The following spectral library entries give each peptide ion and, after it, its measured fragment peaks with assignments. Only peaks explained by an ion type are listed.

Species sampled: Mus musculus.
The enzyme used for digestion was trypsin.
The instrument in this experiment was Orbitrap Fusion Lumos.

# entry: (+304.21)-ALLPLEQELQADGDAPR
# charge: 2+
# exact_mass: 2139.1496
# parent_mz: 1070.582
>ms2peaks
mass_to_charge=175.119 intensity=1725 ion=y1
mass_to_charge=243.133 intensity=687 ion=int(LE)
mass_to_charge=255.145 intensity=1853 ion=y2-NH3
mass_to_charge=272.171 intensity=1388 ion=y2
mass_to_charge=305.214 intensity=2280 ion=intact tag
mass_to_charge=343.209 intensity=9419 ion=y3
mass_to_charge=348.256 intensity=1924 ion=a1
mass_to_charge=376.251 intensity=7666 ion=b1
mass_to_charge=461.340 intensity=820 ion=a2
mass_to_charge=489.335 intensity=10000 ion=b2
mass_to_charge=515.257 intensity=7715 ion=y5
mass_to_charge=574.424 intensity=1130 ion=a3
mass_to_charge=602.419 intensity=8574 ion=b3
mass_to_charge=710.370 intensity=862 ion=int(PLEQEL)
mass_to_charge=812.553 intensity=726 ion=b5
mass_to_charge=829.381 intensity=821 ion=y8
mass_to_charge=941.593 intensity=651 ion=b6
mass_to_charge=942.459 intensity=1740 ion=y9
mass_to_charge=1061.580 intensity=647 ion=precursor-H2O²⁺
mass_to_charge=1198.694 intensity=819 ion=b8
mass_to_charge=1199.560 intensity=1375 ion=y11
mass_to_charge=1328.607 intensity=851 ion=y12
mass_to_charge=1538.742 intensity=7617 ion=y14
mass_to_charge=1651.831 intensity=1578 ion=y15
mass_to_charge=1764.902 intensity=1007 ion=y16
Posterior probability: 0.99

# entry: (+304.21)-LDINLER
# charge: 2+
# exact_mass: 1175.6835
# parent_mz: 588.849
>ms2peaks
mass_to_charge=112.087 intensity=292 ion=R-NH3 immonium
mass_to_charge=157.108 intensity=184 ion=y1-H2O
mass_to_charge=158.092 intensity=742 ion=y1-NH3
mass_to_charge=175.119 intensity=6812 ion=y1
mass_to_charge=200.139 intensity=223 ion=int(IN-CO)
mass_to_charge=215.138 intensity=153 ion=int(LE-CO)
mass_to_charge=228.134 intensity=602 ion=int(IN)
mass_to_charge=243.134 intensity=238 ion=int(LE)
mass_to_charge=287.135 intensity=617 ion=y2-NH3
mass_to_charge=304.161 intensity=635 ion=y2
mass_to_charge=305.214 intensity=955 ion=intact tag
mass_to_charge=341.218 intensity=146 ion=int(INL)
mass_to_charge=343.161 intensity=526 ion=int(DIN)
mass_to_charge=357.177 intensity=176 ion=int(NLE)
mass_to_charge=390.304 intensity=601 ion=a1
mass_to_charge=400.218 intensity=636 ion=y3-NH3
mass_to_charge=417.245 intensity=582 ion=y3
mass_to_charge=418.298 intensity=1508 ion=b1
mass_to_charge=456.246 intensity=150 ion=int(DINL)
mass_to_charge=514.262 intensity=903 ion=y4-NH3
mass_to_charge=531.289 intensity=579 ion=y4
mass_to_charge=533.325 intensity=5488 ion=b2
mass_to_charge=618.413 intensity=198 ion=a3
mass_to_charge=627.346 intensity=325 ion=y5-NH3
mass_to_charge=644.371 intensity=10000 ion=y5
mass_to_charge=646.409 intensity=1936 ion=b3
mass_to_charge=732.456 intensity=271 ion=a4
mass_to_charge=742.372 intensity=287 ion=y6-NH3
mass_to_charge=759.397 intensity=1271 ion=y6
mass_to_charge=760.452 intensity=4185 ion=b4
mass_to_charge=873.534 intensity=1053 ion=b5
Posterior probability: 0.99

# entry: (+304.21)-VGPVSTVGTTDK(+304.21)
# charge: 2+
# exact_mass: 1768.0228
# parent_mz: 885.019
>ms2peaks
mass_to_charge=254.148 intensity=1118 ion=int(GPV)
mass_to_charge=305.214 intensity=4990 ion=intact tag
mass_to_charge=376.287 intensity=3350 ion=a1
mass_to_charge=404.283 intensity=10000 ion=b1
mass_to_charge=451.320 intensity=4858 ion=y1
mass_to_charge=461.305 intensity=2595 ion=b2
mass_to_charge=566.346 intensity=1528 ion=y2
mass_to_charge=629.430 intensity=2654 ion=a4
mass_to_charge=657.427 intensity=2487 ion=b4
mass_to_charge=744.458 intensity=1237 ion=b5
mass_to_charge=768.440 intensity=1198 ion=y4
mass_to_charge=825.462 intensity=5186 ion=y5
mass_to_charge=845.505 intensity=1531 ion=b6
mass_to_charge=924.527 intensity=2069 ion=y6
mass_to_charge=944.568 intensity=1699 ion=b7
mass_to_charge=1025.584 intensity=1571 ion=y7
mass_to_charge=1112.608 intensity=2898 ion=y8
mass_to_charge=1318.713 intensity=2118 ion=b11
mass_to_charge=1365.751 intensity=3486 ion=y11
Posterior probability: 0.99

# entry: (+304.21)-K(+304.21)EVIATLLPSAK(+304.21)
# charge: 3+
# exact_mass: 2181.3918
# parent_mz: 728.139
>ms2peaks
mass_to_charge=157.097 intensity=141 ion=int(PS-CO)
mass_to_charge=185.092 intensity=190 ion=int(PS)
mass_to_charge=211.144 intensity=116 ion=int(LP)
mass_to_charge=305.214 intensity=994 ion=intact tag
mass_to_charge=369.261 intensity=155 ion=b1²⁺
mass_to_charge=410.266 intensity=138 ion=y5²⁺
mass_to_charge=451.320 intensity=1914 ion=y1
mass_to_charge=522.357 intensity=1248 ion=y2
mass_to_charge=591.377 intensity=169 ion=y3-H2O
mass_to_charge=609.389 intensity=1598 ion=y3
mass_to_charge=688.432 intensity=408 ion=y4-H2O
mass_to_charge=706.442 intensity=10000 ion=y4
mass_to_charge=737.518 intensity=205 ion=b1
mass_to_charge=819.527 intensity=1261 ion=y5
mass_to_charge=866.558 intensity=1191 ion=b2
mass_to_charge=932.607 intensity=276 ion=y6
mass_to_charge=937.633 intensity=572 ion=a3
mass_to_charge=965.627 intensity=2074 ion=b3
mass_to_charge=1033.657 intensity=392 ion=y7
mass_to_charge=1050.716 intensity=425 ion=a4
mass_to_charge=1078.710 intensity=2798 ion=b4
mass_to_charge=1104.694 intensity=317 ion=y8
mass_to_charge=1149.749 intensity=3367 ion=b5
mass_to_charge=1222.802 intensity=561 ion=a6
mass_to_charge=1232.786 intensity=3633 ion=b6-H2O
mass_to_charge=1250.796 intensity=6650 ion=b6
mass_to_charge=1335.888 intensity=939 ion=a7
mass_to_charge=1345.870 intensity=2737 ion=b7-H2O
mass_to_charge=1363.880 intensity=2771 ion=b7
mass_to_charge=1476.964 intensity=1313 ion=b8
Posterior probability: 0.99

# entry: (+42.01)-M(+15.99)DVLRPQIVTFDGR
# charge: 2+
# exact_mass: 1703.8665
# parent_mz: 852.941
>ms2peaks
mass_to_charge=112.087 intensity=356 ion=R-NH3 immonium
mass_to_charge=120.080 intensity=618 ion=F immonium
mass_to_charge=158.092 intensity=726 ion=y1-NH3
mass_to_charge=175.119 intensity=1181 ion=y1
mass_to_charge=190.053 intensity=671 ion=b1
mass_to_charge=215.113 intensity=575 ion=y2-NH3
mass_to_charge=232.140 intensity=10000 ion=y2
mass_to_charge=241.081 intensity=645 ion=b2-CH4SO
mass_to_charge=305.079 intensity=530 ion=b2
mass_to_charge=330.140 intensity=497 ion=y3-NH3
mass_to_charge=339.202 intensity=429 ion=int(PQI)
mass_to_charge=340.150 intensity=1655 ion=b3-CH4SO
mass_to_charge=347.166 intensity=221 ion=y3
mass_to_charge=376.154 intensity=260 ion=a3
mass_to_charge=438.270 intensity=187 ion=int(PQIV)
mass_to_charge=453.233 intensity=272 ion=b4-CH4SO
mass_to_charge=477.208 intensity=201 ion=y4-NH3
mass_to_charge=578.257 intensity=236 ion=y5-NH3
mass_to_charge=586.315 intensity=179 ion=y10-NH3²⁺
mass_to_charge=595.282 intensity=384 ion=y5
mass_to_charge=597.321 intensity=381 ion=b10-H2O²⁺
mass_to_charge=609.334 intensity=1085 ion=b5-CH4SO
mass_to_charge=673.331 intensity=235 ion=b5
mass_to_charge=691.896 intensity=200 ion=y12-H2O²⁺
mass_to_charge=694.356 intensity=533 ion=y6
mass_to_charge=834.443 intensity=377 ion=b7-CH4SO
mass_to_charge=947.528 intensity=502 ion=b8-CH4SO
mass_to_charge=1011.529 intensity=299 ion=b8
mass_to_charge=1032.544 intensity=5083 ion=y9
mass_to_charge=1046.596 intensity=778 ion=b9-CH4SO
mass_to_charge=1110.592 intensity=200 ion=b9
mass_to_charge=1147.639 intensity=505 ion=b10-CH4SO
mass_to_charge=1171.618 intensity=690 ion=y10-NH3
mass_to_charge=1284.701 intensity=937 ion=y11-NH3
mass_to_charge=1301.732 intensity=361 ion=y11
mass_to_charge=1400.798 intensity=3383 ion=y12
mass_to_charge=1409.739 intensity=5015 ion=b12-CH4SO
mass_to_charge=1466.759 intensity=245 ion=b13-CH4SO
mass_to_charge=1473.734 intensity=430 ion=b12
mass_to_charge=1515.830 intensity=434 ion=y13
Posterior probability: 0.99